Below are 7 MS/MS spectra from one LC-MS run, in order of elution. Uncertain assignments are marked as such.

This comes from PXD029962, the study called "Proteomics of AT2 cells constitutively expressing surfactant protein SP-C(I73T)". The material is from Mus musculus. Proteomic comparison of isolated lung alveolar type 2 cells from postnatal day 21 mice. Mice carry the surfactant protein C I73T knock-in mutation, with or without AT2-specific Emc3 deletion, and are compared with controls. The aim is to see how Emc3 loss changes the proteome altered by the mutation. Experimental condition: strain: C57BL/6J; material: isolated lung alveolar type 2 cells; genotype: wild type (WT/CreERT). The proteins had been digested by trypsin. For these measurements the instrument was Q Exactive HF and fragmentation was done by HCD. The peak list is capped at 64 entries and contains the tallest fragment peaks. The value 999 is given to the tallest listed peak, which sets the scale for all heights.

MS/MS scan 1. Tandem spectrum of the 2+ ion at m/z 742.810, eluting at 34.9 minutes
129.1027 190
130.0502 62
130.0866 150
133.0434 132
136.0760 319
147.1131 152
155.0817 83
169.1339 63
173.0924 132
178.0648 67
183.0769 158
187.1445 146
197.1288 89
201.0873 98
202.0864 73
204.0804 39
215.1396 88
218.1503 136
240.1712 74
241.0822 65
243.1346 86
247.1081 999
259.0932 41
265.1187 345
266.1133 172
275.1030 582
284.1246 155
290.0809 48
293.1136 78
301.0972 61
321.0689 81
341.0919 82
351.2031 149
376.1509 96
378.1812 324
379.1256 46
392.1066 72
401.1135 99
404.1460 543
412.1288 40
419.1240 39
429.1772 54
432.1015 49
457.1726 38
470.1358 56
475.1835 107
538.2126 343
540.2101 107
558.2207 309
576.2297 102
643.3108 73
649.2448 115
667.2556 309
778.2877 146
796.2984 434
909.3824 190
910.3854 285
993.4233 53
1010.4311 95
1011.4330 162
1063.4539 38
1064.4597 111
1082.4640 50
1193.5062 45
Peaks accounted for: y1 = 147.1131, y2 = 218.1503, y3 = 378.1812, y4 = 538.2126, y5 = 667.2556, y6 = 796.2984, y7 = 909.3824, y8 = 1010.4311, b2 = 293.1136, b3 = 404.1460, b4 = 475.1835, b5 = 576.2297, y1-H2O = 129.1027, y1-NH3 = 130.0866, y5-H2O = 649.2448, y6-H2O = 778.2877, y9-H2O = 1063.4539, b2-H2O = 275.1030, b4-H2O = 457.1726, b5-H2O = 558.2207, a2 = 265.1187, a3 = 376.1509, internal E[-18.0106]A-CO = 155.0817, internal AT = 173.0924, internal E[-18.0106]A = 183.0769, internal TL-CO = 187.1445, internal TL-H2O = 197.1288, internal TL = 215.1396, internal EE-H2O = 241.0822, internal LE = 243.1346, internal EE = 259.0932, internal E[-18.0106]AT-H2O = 266.1133, internal E[-18.0106]AT = 284.1246, internal EC[+57.0215] = 290.0809, internal C[+57.0215]C[+57.0215] = 321.0689, internal C[+57.0215]C[+57.0215]A = 392.1066, internal EEC[+57.0215]-H2O = 401.1135, internal EEC[+57.0215] = 419.1240, C(cam) immonium = 133.0434, Y immonium = 136.0760
Sequences that fit:
1. EYE[-18.0106]ATLEEC[+57.0215]C[+57.0215]AK: probable, 85%

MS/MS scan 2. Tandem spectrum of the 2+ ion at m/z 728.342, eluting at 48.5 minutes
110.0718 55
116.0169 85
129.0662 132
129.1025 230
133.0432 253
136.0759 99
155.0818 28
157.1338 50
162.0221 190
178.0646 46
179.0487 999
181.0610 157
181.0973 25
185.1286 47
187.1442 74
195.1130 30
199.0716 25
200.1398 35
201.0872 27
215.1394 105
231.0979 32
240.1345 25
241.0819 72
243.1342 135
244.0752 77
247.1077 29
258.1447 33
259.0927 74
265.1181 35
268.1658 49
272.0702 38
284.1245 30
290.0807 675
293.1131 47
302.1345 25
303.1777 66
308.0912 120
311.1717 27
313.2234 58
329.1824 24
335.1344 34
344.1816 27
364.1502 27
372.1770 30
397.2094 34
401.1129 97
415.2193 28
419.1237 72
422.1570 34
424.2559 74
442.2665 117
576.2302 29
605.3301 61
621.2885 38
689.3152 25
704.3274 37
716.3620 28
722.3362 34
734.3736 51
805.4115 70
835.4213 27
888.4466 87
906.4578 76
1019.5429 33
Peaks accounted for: y1 = 179.0487, y2 = 308.0912, b2 = 185.1286, b3 = 313.2234, b4 = 442.2665, b5 = 605.3301, b6 = 734.3736, b7 = 805.4115, b8 = 906.4578, b9 = 1019.5429, y2-H2O = 290.0807, y3-H2O = 419.1237, b4-H2O = 424.2559, b6-H2O = 716.3620, b8-H2O = 888.4466, a2 = 157.1338, internal TL-CO = 187.1442, internal AK = 200.1398, internal EA = 201.0872, internal TL = 215.1394, internal EE-CO = 231.0979, internal KE-H2O = 240.1345, internal EE-H2O = 241.0819, internal LE = 243.1342, internal KE = 258.1447, internal EE = 259.0927, internal EY-CO = 265.1181, internal EAT-H2O = 284.1245, internal EY = 293.1131, internal EAT = 302.1345, internal AKE-H2O = 311.1717, internal AKE = 329.1824, internal TLE = 344.1816, internal YEA = 364.1502, internal LEE = 372.1770, internal EATL = 415.2193, internal EYE = 422.1570, C(cam) immonium = 133.0432, Y immonium = 136.0759
Sequences that fit:
1. LAKEYEATLEEC[+57.0215]: secure, 99%

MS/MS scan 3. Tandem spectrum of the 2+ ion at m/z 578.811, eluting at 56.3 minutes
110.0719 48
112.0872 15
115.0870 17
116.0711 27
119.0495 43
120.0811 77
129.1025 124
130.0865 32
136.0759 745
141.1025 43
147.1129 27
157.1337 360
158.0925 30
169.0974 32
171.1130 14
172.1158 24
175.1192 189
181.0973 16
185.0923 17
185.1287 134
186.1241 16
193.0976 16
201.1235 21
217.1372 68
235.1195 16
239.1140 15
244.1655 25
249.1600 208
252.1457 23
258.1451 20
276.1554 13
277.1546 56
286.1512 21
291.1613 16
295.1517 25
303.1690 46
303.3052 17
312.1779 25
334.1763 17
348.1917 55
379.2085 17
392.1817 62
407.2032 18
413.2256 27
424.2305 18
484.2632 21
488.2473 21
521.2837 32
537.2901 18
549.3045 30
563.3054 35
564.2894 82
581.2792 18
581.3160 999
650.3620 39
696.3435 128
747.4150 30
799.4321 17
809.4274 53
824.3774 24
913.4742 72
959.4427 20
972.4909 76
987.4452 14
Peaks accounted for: y1 = 175.1192, y2 = 312.1779, y3 = 413.2256, y4 = 484.2632, y5 = 581.3160, y5++ = 291.1613, y6 = 696.3435, y7 = 809.4274, y8 = 972.4909, b2 = 185.1287, b3 = 348.1917, y1-NH3 = 158.0925, y2-NH3 = 295.1517, y5-H2O = 563.3054, y5-NH3 = 564.2894, a2 = 157.1337, internal PA-CO = 141.1025, internal PA = 169.0974, internal TH = 239.1140, internal IY-CO = 249.1600, internal IY = 277.1546, internal YID = 392.1817, internal PATH = 407.2032, H immonium = 110.0719, R-NH3 immonium = 112.0872, Y immonium = 136.0759
Sequences that fit:
1. AIYIDPATHR: secure, 99%

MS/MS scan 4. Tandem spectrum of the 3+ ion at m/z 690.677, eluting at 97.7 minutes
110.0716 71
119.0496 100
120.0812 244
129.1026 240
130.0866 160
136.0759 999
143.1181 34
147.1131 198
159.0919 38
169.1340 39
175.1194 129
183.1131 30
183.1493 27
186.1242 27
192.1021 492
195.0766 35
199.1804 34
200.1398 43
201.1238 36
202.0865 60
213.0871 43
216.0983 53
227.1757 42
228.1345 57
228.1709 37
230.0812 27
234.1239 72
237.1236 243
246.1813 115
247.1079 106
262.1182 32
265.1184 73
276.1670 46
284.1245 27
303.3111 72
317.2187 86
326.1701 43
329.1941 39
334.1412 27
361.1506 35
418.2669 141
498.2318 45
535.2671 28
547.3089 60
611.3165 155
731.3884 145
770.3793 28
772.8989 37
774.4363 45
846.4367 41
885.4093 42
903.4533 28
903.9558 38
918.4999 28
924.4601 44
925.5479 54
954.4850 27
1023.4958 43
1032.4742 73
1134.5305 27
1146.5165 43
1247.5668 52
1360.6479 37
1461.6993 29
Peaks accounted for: y1 = 147.1131, y2 = 246.1813, y3 = 317.2187, y4 = 418.2669, y5 = 547.3089, y7 = 774.4363, y14++ = 772.8989, y15++ = 846.4367, y16++ = 903.4533, b2 = 265.1184, y1-H2O = 129.1026, y1-NH3 = 130.0866, y2-H2O = 228.1709, y4-NH3++ = 201.1238, b2-H2O = 247.1079, b3-H2O = 361.1506, a2 = 237.1236, internal LN-CO = 200.1398, internal TN = 216.0983, internal LN = 228.1345, internal NF-CO = 234.1239, internal NF = 262.1182, internal FDA = 334.1412, F immonium = 120.0812, Y immonium = 136.0759, y16++ isotope = 903.9558
Sequences that fit:
1. YTNFDAERDALNIETAVK: secure, 99%

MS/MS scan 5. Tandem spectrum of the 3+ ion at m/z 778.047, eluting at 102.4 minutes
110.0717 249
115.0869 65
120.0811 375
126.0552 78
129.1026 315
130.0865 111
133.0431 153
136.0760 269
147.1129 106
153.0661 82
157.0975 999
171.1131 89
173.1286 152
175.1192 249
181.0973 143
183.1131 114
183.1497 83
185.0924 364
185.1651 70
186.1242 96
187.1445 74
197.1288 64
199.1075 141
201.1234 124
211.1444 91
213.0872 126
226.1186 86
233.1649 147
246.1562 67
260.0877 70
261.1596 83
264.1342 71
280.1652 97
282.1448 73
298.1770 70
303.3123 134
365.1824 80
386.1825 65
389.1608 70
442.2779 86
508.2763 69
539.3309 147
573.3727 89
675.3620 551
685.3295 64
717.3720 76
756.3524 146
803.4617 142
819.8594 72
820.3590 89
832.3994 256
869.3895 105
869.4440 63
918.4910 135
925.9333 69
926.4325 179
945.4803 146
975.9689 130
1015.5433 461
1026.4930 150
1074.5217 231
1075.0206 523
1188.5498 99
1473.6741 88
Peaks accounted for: y1 = 175.1192, y2 = 246.1562, y6 = 675.3620, y8 = 869.3895, y16++ = 819.8594, y18++ = 925.9333, y21++ = 1074.5217, b2 = 185.0924, b3 = 282.1448, y3-NH3 = 389.1608, b3-H2O = 264.1342, b4-H2O = 365.1824, a2 = 157.0975, internal PTV-H2O = 280.1652, internal PTV = 298.1770, C(cam) immonium = 133.0431, y16++ isotope = 820.3590, y21++ isotope = 1075.0206
Sequences that fit:
1. SPPTVLVIC[+57.0215]GPGNNGGDGLVC[+57.0215]AR and a sodium ion in place of a proton (+21.982 Da), position not fixed by the fragments: uncertain, 40%

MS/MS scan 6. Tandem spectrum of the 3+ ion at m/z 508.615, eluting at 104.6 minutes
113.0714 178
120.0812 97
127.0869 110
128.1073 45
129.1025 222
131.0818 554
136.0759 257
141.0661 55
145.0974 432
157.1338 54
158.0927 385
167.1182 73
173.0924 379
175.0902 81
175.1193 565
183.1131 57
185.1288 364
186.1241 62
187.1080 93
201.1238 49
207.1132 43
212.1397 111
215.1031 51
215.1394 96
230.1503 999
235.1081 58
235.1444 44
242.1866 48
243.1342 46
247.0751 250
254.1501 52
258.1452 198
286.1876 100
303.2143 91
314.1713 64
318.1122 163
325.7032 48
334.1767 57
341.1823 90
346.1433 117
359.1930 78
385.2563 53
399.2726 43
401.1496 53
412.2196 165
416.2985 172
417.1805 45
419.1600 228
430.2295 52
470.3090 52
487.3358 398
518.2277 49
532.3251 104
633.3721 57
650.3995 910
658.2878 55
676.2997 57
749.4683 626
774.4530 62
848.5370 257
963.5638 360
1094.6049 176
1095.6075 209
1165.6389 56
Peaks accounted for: y1 = 175.1193, y2 = 303.2143, y3 = 416.2985, y4 = 487.3358, y5 = 650.3995, y5++ = 325.7032, y6 = 749.4683, y7 = 848.5370, y8 = 963.5638, y9 = 1094.6049, y10 = 1165.6389, b2 = 258.1452, b3 = 359.1930, b4 = 430.2295, b6 = 676.2997, y1-NH3 = 158.0927, y2-NH3 = 286.1876, y3-NH3 = 399.2726, y4-NH3 = 470.3090, y5-NH3 = 633.3721, b3-H2O = 341.1823, b4-H2O = 412.2196, b6-H2O = 658.2878, a1 = 131.0818, a2 = 230.1503, internal TA-CO = 145.0974, internal AL-CO = 157.1338, internal TA = 173.0924, internal VT-H2O = 183.1131, internal AL = 185.1288, internal DV-CO = 187.1080, internal VT = 201.1238, internal YA-CO = 207.1132, internal DV = 215.1031, internal YA = 235.1081, internal LK = 242.1866, internal MD = 247.0751, internal DVV = 314.1713, internal AMD = 318.1122, internal VYA = 334.1767, internal MDV = 346.1433, internal AMDV = 417.1805, internal TAMD = 419.1600, Y immonium = 136.0759, y9 isotope = 1095.6075
Sequences that fit:
1. [+57.0215]-TVTAMDVVYALKR: favoured, 70%

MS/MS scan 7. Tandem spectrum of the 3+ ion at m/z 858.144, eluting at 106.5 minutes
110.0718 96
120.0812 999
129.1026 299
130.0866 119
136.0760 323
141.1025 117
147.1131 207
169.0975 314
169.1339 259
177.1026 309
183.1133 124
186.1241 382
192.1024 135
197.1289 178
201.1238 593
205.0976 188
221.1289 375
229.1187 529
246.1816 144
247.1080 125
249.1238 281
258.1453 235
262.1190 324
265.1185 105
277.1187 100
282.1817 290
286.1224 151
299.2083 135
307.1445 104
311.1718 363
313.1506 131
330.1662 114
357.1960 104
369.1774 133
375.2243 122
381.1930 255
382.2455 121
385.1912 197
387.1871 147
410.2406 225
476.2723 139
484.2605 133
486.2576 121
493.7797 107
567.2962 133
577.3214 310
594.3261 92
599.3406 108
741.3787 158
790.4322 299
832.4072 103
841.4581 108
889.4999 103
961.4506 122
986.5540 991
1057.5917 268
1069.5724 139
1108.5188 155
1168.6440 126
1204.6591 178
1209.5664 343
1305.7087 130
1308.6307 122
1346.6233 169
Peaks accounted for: no ion series assigned
Sequences that fit: no peptide assigned